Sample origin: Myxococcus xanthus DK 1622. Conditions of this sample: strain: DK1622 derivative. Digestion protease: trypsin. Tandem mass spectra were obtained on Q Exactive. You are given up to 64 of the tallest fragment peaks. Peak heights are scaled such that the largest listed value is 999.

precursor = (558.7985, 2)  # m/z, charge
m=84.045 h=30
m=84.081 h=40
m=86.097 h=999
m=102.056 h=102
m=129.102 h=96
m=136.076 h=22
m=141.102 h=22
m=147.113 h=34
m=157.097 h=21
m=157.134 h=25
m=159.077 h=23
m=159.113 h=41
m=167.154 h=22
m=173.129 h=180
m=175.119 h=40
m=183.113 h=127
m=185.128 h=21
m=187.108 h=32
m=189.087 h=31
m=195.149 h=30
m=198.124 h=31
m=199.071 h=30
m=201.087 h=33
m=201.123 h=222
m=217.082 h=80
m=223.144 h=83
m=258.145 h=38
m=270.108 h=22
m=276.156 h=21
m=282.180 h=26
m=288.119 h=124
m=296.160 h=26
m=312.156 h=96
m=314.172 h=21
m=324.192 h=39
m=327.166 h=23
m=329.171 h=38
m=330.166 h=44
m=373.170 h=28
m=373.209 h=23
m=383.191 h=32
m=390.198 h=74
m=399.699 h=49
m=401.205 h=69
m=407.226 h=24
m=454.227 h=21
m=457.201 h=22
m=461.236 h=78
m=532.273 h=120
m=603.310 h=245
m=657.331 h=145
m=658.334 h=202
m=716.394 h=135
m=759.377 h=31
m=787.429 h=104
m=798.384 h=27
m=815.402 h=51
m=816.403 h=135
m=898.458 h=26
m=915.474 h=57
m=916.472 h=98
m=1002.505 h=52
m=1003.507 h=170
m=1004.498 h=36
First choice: ISEALAAANEK (prob. 99%)
Mods: none; Molecular formula: C47H81N13O18; Error: +0.2 ppm; Share of listed intensity explained: 73%; Cleavages seen: 10 of 10; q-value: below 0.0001; Observed mass: 1115.582 Da
Peak assignments:
- immonium L/I, 86.097
- y6, 603.310
- b2, 201.123
- a2, 173.129
- y10, 1003.507
- y7, 716.394
- b2-H2O, 183.113
- internal SEA, 288.119
- y5, 532.273
- y8, 787.429
- immonium E, 102.056
- y9, 916.472
- y1-H2O, 129.102
- b3-H2O, 312.156
- internal SE, 217.082
- y4, 461.236
- y3, 390.198
- b4, 401.205
- b3, 330.166
- immonium K-NH3, 84.081
- y2-H2O, 258.145
- y1, 147.113
- internal EA, 201.087
- b4-H2O, 383.191
- internal SE-CO, 189.087
- immonium E-H2O, 84.045
- internal SE-H2O, 199.071
- y3-NH3, 373.170
- internal EAL-H2O, 296.160
- y9-H2O, 898.458
- internal AL-CO, 157.134
- a4, 373.209
- internal SEA-H2O, 270.108
- internal AL, 185.128
- internal EAL, 314.172
- y2, 276.156